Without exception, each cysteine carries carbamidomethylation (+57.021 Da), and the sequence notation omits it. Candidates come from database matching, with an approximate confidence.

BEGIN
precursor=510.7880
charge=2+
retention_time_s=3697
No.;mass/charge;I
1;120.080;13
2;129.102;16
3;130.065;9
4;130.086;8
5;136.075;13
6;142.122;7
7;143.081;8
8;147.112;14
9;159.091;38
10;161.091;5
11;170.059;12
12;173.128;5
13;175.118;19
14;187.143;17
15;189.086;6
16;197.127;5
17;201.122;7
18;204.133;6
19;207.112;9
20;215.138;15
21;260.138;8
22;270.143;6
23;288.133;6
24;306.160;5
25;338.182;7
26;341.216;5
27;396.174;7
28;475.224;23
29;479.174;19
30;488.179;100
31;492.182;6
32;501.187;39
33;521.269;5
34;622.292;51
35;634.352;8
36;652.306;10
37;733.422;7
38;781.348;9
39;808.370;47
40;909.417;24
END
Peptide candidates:
  TSVVLSWTK, probable
Formula: C47H77N11O14
Precursor error: -3.6 ppm
Intensity explained: 18%
Bonds covered: 5 of 8
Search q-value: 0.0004
Ions assigned:
  129.102 y1-H2O
  130.086 y1-NH3
  147.112 y1
  159.091 immonium W
  161.091 a2
  189.086 b2
  270.143 b3-H2O
  521.269 y4
  634.352 y5
  733.422 y6

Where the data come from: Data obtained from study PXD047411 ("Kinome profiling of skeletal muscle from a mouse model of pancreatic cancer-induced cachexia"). The sample material stems from Mus musculus. The study examines how pancreatic cancer-induced cachexia changes the active kinome of skeletal muscle. Mice received orthotopic pancreatic cancer cells or a sham surgery. Quadriceps muscle was collected when tumour-bearing mice showed cachexia and was profiled by kinase inhibitor bead enrichment and LC-MS/MS. Proteins were proteolysed with trypsin. The mass spectrometer used was Q Exactive HF, with HCD as the fragmentation method.